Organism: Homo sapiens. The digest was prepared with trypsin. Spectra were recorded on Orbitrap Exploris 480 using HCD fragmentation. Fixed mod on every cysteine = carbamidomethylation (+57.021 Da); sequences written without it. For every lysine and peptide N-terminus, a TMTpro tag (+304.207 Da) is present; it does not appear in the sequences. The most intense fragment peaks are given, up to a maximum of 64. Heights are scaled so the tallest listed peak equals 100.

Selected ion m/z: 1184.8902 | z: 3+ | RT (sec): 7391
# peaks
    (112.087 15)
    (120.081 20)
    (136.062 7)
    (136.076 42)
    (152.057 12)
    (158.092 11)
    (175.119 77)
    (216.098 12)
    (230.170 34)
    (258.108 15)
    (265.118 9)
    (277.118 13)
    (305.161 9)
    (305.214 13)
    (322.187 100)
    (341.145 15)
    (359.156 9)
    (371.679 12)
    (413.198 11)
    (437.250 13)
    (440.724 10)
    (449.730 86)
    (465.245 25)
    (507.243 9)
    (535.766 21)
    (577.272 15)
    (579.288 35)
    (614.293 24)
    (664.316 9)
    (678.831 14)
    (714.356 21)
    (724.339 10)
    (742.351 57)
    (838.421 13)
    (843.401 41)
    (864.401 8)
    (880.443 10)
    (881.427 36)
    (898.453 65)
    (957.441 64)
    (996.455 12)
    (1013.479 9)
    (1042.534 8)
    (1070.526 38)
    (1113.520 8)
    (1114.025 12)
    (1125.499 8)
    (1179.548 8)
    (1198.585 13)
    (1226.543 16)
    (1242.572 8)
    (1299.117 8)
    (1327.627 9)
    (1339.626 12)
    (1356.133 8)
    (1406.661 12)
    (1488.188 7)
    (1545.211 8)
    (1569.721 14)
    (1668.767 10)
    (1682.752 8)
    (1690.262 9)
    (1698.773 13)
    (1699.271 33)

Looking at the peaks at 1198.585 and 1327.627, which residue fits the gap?
The gap equals 129.042 and corresponds to glutamate (E), which has a residue mass of 129.043.

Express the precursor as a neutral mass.
3551.649 Da [(m/z − 1.00728) × 3].

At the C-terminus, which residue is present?
R, arginine.

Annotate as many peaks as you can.
112.087 is imm. R-NH3 | 120.081 is imm. F | 136.076 is imm. Y | 158.092 is y1-NH3 | 175.119 is y1 | 216.098 is int. TN | 258.108 is int. QE | 265.118 is int. YT | 277.118 is int. FE | 305.161 is y2-NH3 | 305.214 is tag ion | 322.187 is y2 | 341.145 is int. QET-H2O | 359.156 is int. QET | 437.250 is a1 | 440.724 is y6-H2O 2+ | 449.730 is y6 2+ | 465.245 is b1 | 507.243 is y7 2+ | 577.272 is int. QRYE | 579.288 is b2 | 614.293 is y4 | 678.831 is y10 2+ | 714.356 is a3 | 724.339 is b3-H2O | 742.351 is b3 | 843.401 is b4 | 880.443 is y6-H2O | 881.427 is y6-NH3 | 898.453 is y6 | 957.441 is b5 | 996.455 is y7-NH3 | 1013.479 is y7 | 1042.534 is a6 | 1070.526 is b6 | 1113.520 is y17 2+ | 1114.025 is y17 2+ isotope | 1125.499 is y8-NH3 | 1198.585 is b7 | 1226.543 is y9-NH3 | 1327.627 is b8 | 1339.626 is y10-NH3 | 1569.721 is y12-NH3

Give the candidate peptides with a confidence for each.
CNYTNIQETYFEVTELTEDQRYEFR (0.99)

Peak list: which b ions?
b1, b2, b3, b4, b5, b6, b7 and b8.

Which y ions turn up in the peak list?
y1, y2, y4, y6, y7, y10 and y17.

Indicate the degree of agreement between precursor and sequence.
The calculated m/z equals 1184.8898; accordingly, the error equals +0.3 ppm.

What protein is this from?
Titin (TTN, Q8WZ42), residues 26661 to 26685.